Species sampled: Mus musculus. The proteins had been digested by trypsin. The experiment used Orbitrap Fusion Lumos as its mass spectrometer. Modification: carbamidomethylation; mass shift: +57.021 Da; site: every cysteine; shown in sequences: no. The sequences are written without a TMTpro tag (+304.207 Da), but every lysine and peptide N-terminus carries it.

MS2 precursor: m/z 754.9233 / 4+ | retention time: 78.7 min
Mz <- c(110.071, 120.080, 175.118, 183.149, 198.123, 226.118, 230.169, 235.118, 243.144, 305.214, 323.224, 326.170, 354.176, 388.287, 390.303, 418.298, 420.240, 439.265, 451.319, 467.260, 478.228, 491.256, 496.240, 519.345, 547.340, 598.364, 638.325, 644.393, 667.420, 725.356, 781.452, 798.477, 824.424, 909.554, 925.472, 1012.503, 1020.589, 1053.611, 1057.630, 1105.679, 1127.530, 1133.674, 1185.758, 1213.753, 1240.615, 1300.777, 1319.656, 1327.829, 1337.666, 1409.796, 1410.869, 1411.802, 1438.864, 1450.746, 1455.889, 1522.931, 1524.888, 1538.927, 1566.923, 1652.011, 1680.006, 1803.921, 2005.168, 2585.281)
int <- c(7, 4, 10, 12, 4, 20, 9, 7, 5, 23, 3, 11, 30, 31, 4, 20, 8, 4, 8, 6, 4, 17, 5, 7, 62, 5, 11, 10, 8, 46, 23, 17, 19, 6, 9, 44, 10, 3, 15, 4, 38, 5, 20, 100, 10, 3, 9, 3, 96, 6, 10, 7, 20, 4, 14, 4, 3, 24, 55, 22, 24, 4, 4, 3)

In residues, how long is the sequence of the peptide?
22 residues.

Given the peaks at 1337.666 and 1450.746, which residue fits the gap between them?
A difference of 113.080 is observed; it matches leucine or isoleucine (L/I), residue mass 113.084.

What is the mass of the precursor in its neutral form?
3015.664 Da, calculated as (m/z − 1.00728) × 4.

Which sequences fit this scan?
#1 LEPHKPQQIPIDSTVSFGASTR [almost certain, 99%]

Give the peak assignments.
{"imm. H": 110.07, "imm. F": 120.08, "y_1+": 175.12, "internal PQ-CO": 198.12, "internal PQ": 226.12, "internal PH": 235.12, "intact tag": 305.21, "internal PID": 326.17, "y_7-H2O++": 354.18, "a_1+": 390.30, "b_1+": 418.30, "internal PQQI": 467.26, "y_5+": 491.26, "a_2+": 519.35, "b_2+": 547.34, "y_6+": 638.33, "b_3+": 644.39, "internal PHK": 667.42, "y_7+": 725.36, "b_4+": 781.45, "y_8+": 824.42, "y_9+": 925.47, "y_10+": 1012.50, "internal PHKPQQ": 1020.59, "y_11+": 1127.53, "a_5+": 1185.76, "b_5+": 1213.75, "y_12+": 1240.62, "y_13-H2O+": 1319.66, "y_13+": 1337.67, "a_7+": 1410.87, "b_7+": 1438.86, "y_14+": 1450.75, "a_8+": 1538.93, "b_8+": 1566.92, "a_9+": 1652.01, "b_9+": 1680.01, "y_17+": 1803.92, "b_12+": 2005.17}

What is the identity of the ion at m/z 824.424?
m/z 824.424 is identified as y_8+, representing the last 8 residues (VSFGASTR), charge 1+.

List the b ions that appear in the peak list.
b1, b2, b3, b4, b5, b7, b8, b9 and b12.

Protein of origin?
Nuclear inhibitor of protein phosphatase 1 (Ppp1r8, Q8R3G1), residues 101 to 122.

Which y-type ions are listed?
y1, y5, y6, y7, y8, y9, y10, y11, y12, y13, y14 and y17.